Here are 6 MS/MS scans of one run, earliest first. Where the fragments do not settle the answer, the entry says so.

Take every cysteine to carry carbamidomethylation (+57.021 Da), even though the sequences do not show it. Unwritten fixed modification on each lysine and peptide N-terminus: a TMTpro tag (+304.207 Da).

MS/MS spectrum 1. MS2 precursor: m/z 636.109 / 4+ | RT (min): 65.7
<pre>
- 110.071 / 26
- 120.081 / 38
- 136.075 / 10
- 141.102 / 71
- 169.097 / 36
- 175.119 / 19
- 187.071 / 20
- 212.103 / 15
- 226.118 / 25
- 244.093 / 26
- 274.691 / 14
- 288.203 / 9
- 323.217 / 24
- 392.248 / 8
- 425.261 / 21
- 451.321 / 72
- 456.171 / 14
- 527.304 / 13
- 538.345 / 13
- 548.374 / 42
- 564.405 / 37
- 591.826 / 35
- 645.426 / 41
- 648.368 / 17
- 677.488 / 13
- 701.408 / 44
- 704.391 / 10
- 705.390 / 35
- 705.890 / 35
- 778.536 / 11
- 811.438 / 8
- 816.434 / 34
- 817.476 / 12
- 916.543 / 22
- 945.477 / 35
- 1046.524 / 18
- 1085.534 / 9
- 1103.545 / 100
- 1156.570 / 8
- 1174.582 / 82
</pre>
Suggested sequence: SPAGSIVHELNPNFQPPK at M+1 - very likely
Assignments:
<pre>
- 110.071 / 26 [imm. H]
- 120.081 / 38 [imm. F]
- 136.075 / 10 [unassigned]
- 141.102 / 71 [unassigned]
- 169.097 / 36 [unassigned]
- 175.119 / 19 [unassigned]
- 187.071 / 20 [unassigned]
- 212.103 / 15 [unassigned]
- 226.118 / 25 [int(PAG)]
- 244.093 / 26 [unassigned]
- 274.691 / 14 [y2^2]
- 288.203 / 9 [unassigned]
- 323.217 / 24 [y3^2]
- 392.248 / 8 [b1]
- 425.261 / 21 [unassigned]
- 451.321 / 72 [y1]
- 456.171 / 14 [unassigned]
- 527.304 / 13 [b8^2]
- 538.345 / 13 [unassigned]
- 548.374 / 42 [y2]
- 564.405 / 37 [unassigned]
- 591.826 / 35 [b9^2]
- 645.426 / 41 [y3]
- 648.368 / 17 [b10^2]
- 677.488 / 13 [unassigned]
- 701.408 / 44 [unassigned]
- 704.391 / 10 [b5]
- 705.390 / 35 [b11^2]
- 705.890 / 35 [b11^2 M+1]
- 778.536 / 11 [unassigned]
- 811.438 / 8 [unassigned]
- 816.434 / 34 [unassigned]
- 817.476 / 12 [b6]
- 916.543 / 22 [b7]
- 945.477 / 35 [unassigned]
- 1046.524 / 18 [unassigned]
- 1085.534 / 9 [unassigned]
- 1103.545 / 100 [unassigned]
- 1156.570 / 8 [unassigned]
- 1174.582 / 82 [unassigned]
</pre>

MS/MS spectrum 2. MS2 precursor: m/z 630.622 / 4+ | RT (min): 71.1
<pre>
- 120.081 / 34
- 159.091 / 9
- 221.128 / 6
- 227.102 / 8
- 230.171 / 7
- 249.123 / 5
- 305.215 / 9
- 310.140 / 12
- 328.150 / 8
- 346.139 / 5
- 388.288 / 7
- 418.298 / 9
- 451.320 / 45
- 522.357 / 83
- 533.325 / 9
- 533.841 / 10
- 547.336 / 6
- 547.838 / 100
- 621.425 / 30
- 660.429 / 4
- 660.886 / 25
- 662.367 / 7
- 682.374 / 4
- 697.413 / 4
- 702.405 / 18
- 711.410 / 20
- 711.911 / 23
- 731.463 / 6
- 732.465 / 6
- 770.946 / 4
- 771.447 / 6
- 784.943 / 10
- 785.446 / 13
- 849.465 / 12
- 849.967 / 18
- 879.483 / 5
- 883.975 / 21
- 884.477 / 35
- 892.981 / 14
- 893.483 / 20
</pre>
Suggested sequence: IDEKPETFESLVAK at M+1 - near certain
Assignments:
<pre>
- 120.081 / 34 [imm. F]
- 159.091 / 9 [unassigned]
- 221.128 / 6 [int(TF-28)]
- 227.102 / 8 [int(PE)]
- 230.171 / 7 [unassigned]
- 249.123 / 5 [int(TF)]
- 305.215 / 9 [tag ion]
- 310.140 / 12 [int(PET-18)]
- 328.150 / 8 [int(PET)]
- 346.139 / 5 [unassigned]
- 388.288 / 7 [unassigned]
- 418.298 / 9 [b1]
- 451.320 / 45 [y1]
- 522.357 / 83 [y2]
- 533.325 / 9 [b2]
- 533.841 / 10 [unassigned]
- 547.336 / 6 [unassigned]
- 547.838 / 100 [b4^2]
- 621.425 / 30 [y3]
- 660.429 / 4 [unassigned]
- 660.886 / 25 [b6^2]
- 662.367 / 7 [b3]
- 682.374 / 4 [unassigned]
- 697.413 / 4 [unassigned]
- 702.405 / 18 [b7-18^2]
- 711.410 / 20 [b7^2]
- 711.911 / 23 [b7^2 M+1]
- 731.463 / 6 [unassigned]
- 732.465 / 6 [unassigned]
- 770.946 / 4 [unassigned]
- 771.447 / 6 [unassigned]
- 784.943 / 10 [b8^2]
- 785.446 / 13 [b8^2 M+1]
- 849.465 / 12 [b9^2]
- 849.967 / 18 [b9^2 M+1]
- 879.483 / 5 [unassigned]
- 883.975 / 21 [b10-18^2]
- 884.477 / 35 [b10-18^2 M+1]
- 892.981 / 14 [b10^2]
- 893.483 / 20 [b10^2 M+1]
</pre>

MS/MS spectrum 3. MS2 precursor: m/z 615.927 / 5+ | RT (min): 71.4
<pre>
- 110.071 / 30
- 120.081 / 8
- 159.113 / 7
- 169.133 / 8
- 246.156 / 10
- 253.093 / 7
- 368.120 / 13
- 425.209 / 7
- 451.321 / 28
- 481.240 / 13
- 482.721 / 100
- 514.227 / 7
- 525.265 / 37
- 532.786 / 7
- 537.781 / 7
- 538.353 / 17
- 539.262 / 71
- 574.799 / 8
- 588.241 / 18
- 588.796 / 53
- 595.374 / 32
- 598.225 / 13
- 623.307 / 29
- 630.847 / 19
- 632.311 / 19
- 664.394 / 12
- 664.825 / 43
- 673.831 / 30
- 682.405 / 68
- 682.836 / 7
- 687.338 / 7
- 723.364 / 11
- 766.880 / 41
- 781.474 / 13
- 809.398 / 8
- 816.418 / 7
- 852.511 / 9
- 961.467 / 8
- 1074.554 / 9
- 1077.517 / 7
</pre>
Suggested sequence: YEHDDIVSTVSVLSSGTQAVSGSK at M+1 - likely; alternatively YEHDDIVSTVSVLSSGTQ(deam)AVSGSK - long shot
The 1 Da shift has two readings: isotope or deamidation.
Assignments, assuming the first:
<pre>
- 110.071 / 30 [imm. H]
- 120.081 / 8 [unassigned]
- 159.113 / 7 [unassigned]
- 169.133 / 8 [unassigned]
- 246.156 / 10 [unassigned]
- 253.093 / 7 [int(HD)]
- 368.120 / 13 [int(HDD)]
- 425.209 / 7 [b4^2]
- 451.321 / 28 [y1]
- 481.240 / 13 [unassigned]
- 482.721 / 100 [b5^2]
- 514.227 / 7 [unassigned]
- 525.265 / 37 [unassigned]
- 532.786 / 7 [unassigned]
- 537.781 / 7 [unassigned]
- 538.353 / 17 [y2]
- 539.262 / 71 [b6^2]
- 574.799 / 8 [unassigned]
- 588.241 / 18 [unassigned]
- 588.796 / 53 [b7^2]
- 595.374 / 32 [y3]
- 598.225 / 13 [unassigned]
- 623.307 / 29 [b8-18^2]
- 630.847 / 19 [unassigned]
- 632.311 / 19 [b8^2]
- 664.394 / 12 [y4-18]
- 664.825 / 43 [unassigned]
- 673.831 / 30 [b9-18^2]
- 682.405 / 68 [y4]
- 682.836 / 7 [b9^2]
- 687.338 / 7 [unassigned]
- 723.364 / 11 [b10-18^2]
- 766.880 / 41 [b11-18^2]
- 781.474 / 13 [y5]
- 809.398 / 8 [unassigned]
- 816.418 / 7 [b12-18^2]
- 852.511 / 9 [y6]
- 961.467 / 8 [unassigned]
- 1074.554 / 9 [unassigned]
- 1077.517 / 7 [b6]
</pre>

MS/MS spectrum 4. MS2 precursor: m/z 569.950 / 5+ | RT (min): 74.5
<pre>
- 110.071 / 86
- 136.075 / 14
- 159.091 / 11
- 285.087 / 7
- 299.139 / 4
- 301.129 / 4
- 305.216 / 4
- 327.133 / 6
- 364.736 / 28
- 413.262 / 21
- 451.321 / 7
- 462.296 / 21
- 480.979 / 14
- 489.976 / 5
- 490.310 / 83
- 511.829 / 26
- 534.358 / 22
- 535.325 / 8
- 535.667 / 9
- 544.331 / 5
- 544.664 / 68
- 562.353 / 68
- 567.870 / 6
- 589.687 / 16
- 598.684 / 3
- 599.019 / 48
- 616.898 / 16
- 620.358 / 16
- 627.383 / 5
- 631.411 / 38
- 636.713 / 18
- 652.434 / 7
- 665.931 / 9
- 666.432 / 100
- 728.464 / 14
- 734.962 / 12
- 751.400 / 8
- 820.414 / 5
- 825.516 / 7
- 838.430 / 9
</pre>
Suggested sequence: KADVIPVHYYLIPPPT(-h2o)K - very likely
Assignments:
<pre>
- 110.071 / 86 [imm. H]
- 136.075 / 14 [imm. Y]
- 159.091 / 11 [unassigned]
- 285.087 / 7 [unassigned]
- 299.139 / 4 [int(YY-28)]
- 301.129 / 4 [int(HY)]
- 305.216 / 4 [tag ion]
- 327.133 / 6 [int(YY)]
- 364.736 / 28 [y4^2]
- 413.262 / 21 [y5^2]
- 451.321 / 7 [y1]
- 462.296 / 21 [b3^2]
- 480.979 / 14 [unassigned]
- 489.976 / 5 [unassigned]
- 490.310 / 83 [b8^3]
- 511.829 / 26 [b4^2]
- 534.358 / 22 [y2]
- 535.325 / 8 [unassigned]
- 535.667 / 9 [unassigned]
- 544.331 / 5 [unassigned]
- 544.664 / 68 [b9^3]
- 562.353 / 68 [unassigned]
- 567.870 / 6 [unassigned]
- 589.687 / 16 [unassigned]
- 598.684 / 3 [unassigned]
- 599.019 / 48 [b10^3]
- 616.898 / 16 [b6^2]
- 620.358 / 16 [unassigned]
- 627.383 / 5 [unassigned]
- 631.411 / 38 [y3]
- 636.713 / 18 [b11^3]
- 652.434 / 7 [unassigned]
- 665.931 / 9 [unassigned]
- 666.432 / 100 [b7^2]
- 728.464 / 14 [y4]
- 734.962 / 12 [b8^2]
- 751.400 / 8 [unassigned]
- 820.414 / 5 [unassigned]
- 825.516 / 7 [y5]
- 838.430 / 9 [unassigned]
</pre>

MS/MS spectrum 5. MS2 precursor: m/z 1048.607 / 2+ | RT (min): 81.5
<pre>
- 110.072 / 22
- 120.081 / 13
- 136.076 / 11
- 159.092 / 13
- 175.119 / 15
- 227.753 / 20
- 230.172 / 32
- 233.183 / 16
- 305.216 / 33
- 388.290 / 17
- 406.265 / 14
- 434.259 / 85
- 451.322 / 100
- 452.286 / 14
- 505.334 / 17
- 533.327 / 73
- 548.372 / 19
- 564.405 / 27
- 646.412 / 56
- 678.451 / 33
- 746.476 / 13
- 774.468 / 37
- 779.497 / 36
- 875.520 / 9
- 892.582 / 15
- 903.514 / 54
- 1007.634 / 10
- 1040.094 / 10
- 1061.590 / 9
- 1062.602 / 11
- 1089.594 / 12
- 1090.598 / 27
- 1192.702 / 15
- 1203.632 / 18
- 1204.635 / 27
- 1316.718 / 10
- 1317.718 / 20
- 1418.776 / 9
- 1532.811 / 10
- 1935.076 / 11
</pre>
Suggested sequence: EVIQEWNLTNIK at M+1 - near certain
Assignments:
<pre>
- 110.072 / 22 [unassigned]
- 120.081 / 13 [unassigned]
- 136.076 / 11 [unassigned]
- 159.092 / 13 [imm. W]
- 175.119 / 15 [unassigned]
- 227.753 / 20 [unassigned]
- 230.172 / 32 [unassigned]
- 233.183 / 16 [unassigned]
- 305.216 / 33 [tag ion]
- 388.290 / 17 [unassigned]
- 406.265 / 14 [a1]
- 434.259 / 85 [b1]
- 451.322 / 100 [y1]
- 452.286 / 14 [unassigned]
- 505.334 / 17 [a2]
- 533.327 / 73 [b2]
- 548.372 / 19 [unassigned]
- 564.405 / 27 [y2]
- 646.412 / 56 [b3]
- 678.451 / 33 [y3]
- 746.476 / 13 [a4]
- 774.468 / 37 [b4]
- 779.497 / 36 [y4]
- 875.520 / 9 [a5]
- 892.582 / 15 [y5]
- 903.514 / 54 [b5]
- 1007.634 / 10 [unassigned]
- 1040.094 / 10 [unassigned]
- 1061.590 / 9 [unassigned]
- 1062.602 / 11 [unassigned]
- 1089.594 / 12 [b6]
- 1090.598 / 27 [b6 M+1]
- 1192.702 / 15 [y7]
- 1203.632 / 18 [b7]
- 1204.635 / 27 [b7 M+1]
- 1316.718 / 10 [b8]
- 1317.718 / 20 [b8 M+1]
- 1418.776 / 9 [unassigned]
- 1532.811 / 10 [unassigned]
- 1935.076 / 11 [unassigned]
</pre>

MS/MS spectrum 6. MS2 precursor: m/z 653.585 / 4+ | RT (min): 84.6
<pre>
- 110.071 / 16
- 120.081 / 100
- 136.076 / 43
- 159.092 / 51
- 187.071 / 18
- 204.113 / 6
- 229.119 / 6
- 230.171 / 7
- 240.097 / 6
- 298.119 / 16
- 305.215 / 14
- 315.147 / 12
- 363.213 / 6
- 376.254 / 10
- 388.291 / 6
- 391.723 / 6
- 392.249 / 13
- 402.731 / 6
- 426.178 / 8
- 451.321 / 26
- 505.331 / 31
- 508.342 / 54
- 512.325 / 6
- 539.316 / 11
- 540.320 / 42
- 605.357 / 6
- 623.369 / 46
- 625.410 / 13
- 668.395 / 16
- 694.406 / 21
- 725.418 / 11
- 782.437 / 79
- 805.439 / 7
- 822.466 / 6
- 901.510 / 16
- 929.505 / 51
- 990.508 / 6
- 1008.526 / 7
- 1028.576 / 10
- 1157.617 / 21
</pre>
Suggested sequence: SLYGGFVEWQMGEQADGK at M+1 - near certain
Assignments:
<pre>
- 110.071 / 16 [unassigned]
- 120.081 / 100 [imm. F]
- 136.076 / 43 [imm. Y]
- 159.092 / 51 [imm. W]
- 187.071 / 18 [int(GE)]
- 204.113 / 6 [unassigned]
- 229.119 / 6 [int(VE)]
- 230.171 / 7 [unassigned]
- 240.097 / 6 [unassigned]
- 298.119 / 16 [unassigned]
- 305.215 / 14 [tag ion]
- 315.147 / 12 [int(WQ)]
- 363.213 / 6 [unassigned]
- 376.254 / 10 [unassigned]
- 388.291 / 6 [unassigned]
- 391.723 / 6 [unassigned]
- 392.249 / 13 [b1]
- 402.731 / 6 [y5-18^2]
- 426.178 / 8 [unassigned]
- 451.321 / 26 [y1]
- 505.331 / 31 [b2]
- 508.342 / 54 [y2]
- 512.325 / 6 [unassigned]
- 539.316 / 11 [unassigned]
- 540.320 / 42 [unassigned]
- 605.357 / 6 [y3-18]
- 623.369 / 46 [y3]
- 625.410 / 13 [unassigned]
- 668.395 / 16 [b3]
- 694.406 / 21 [y4]
- 725.418 / 11 [b4]
- 782.437 / 79 [b5]
- 805.439 / 7 [y5-17]
- 822.466 / 6 [y5]
- 901.510 / 16 [a6]
- 929.505 / 51 [b6]
- 990.508 / 6 [unassigned]
- 1008.526 / 7 [y7]
- 1028.576 / 10 [b7]
- 1157.617 / 21 [b8]
</pre>

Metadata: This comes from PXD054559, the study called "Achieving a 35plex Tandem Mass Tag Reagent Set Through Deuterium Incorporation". Source organism: Homo sapiens. The sample: material: cells. The enzyme used for digestion was trypsin. Fragmentation mode: HCD.